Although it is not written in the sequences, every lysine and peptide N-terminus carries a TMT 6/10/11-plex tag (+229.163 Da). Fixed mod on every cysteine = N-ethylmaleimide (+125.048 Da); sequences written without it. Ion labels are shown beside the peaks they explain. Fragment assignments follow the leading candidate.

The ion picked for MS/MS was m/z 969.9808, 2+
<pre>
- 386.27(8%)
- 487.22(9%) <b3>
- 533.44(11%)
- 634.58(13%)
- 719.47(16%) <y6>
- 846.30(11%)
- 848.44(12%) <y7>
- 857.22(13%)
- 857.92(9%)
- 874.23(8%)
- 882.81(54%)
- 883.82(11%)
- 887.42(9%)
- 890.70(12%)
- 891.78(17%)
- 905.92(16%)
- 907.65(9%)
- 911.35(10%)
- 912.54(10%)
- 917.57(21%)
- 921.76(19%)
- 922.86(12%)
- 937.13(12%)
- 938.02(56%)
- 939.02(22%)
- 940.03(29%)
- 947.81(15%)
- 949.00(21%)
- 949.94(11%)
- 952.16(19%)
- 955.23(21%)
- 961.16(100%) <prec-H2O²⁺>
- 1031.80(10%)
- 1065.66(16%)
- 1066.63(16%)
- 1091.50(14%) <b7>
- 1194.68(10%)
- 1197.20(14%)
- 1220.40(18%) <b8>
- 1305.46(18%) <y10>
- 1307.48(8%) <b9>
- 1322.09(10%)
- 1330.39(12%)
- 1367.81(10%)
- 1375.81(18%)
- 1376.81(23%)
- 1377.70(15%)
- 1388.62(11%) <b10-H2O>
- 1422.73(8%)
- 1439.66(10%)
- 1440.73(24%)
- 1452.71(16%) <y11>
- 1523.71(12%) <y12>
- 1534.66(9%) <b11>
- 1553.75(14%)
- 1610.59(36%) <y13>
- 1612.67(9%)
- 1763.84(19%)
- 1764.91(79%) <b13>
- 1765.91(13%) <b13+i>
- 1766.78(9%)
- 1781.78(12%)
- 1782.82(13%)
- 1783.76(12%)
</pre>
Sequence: VSAFCQTESVQTER
Probability correct: 99%
Mods: only the fixed ones; Elemental formula: C79[13C]4H132N21[15N]O29S; Theoretical neutral mass: 1937.9356 Da; Backbone bonds with an ion: 9 of 13; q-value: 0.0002; From protein: CTTNBP2 N-terminal-like protein (Cttnbp2nl, Q99LJ0); Observed mass: 1937.947 Da

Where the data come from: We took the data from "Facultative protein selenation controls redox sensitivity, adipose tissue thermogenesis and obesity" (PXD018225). Source species: Mus musculus. The proteins had been digested by trypsin. The peptide ions were fragmented by CID; the mass spectrometer was LTQ Orbitrap Velos. Fragment m/z values are accurate only to about 0.5.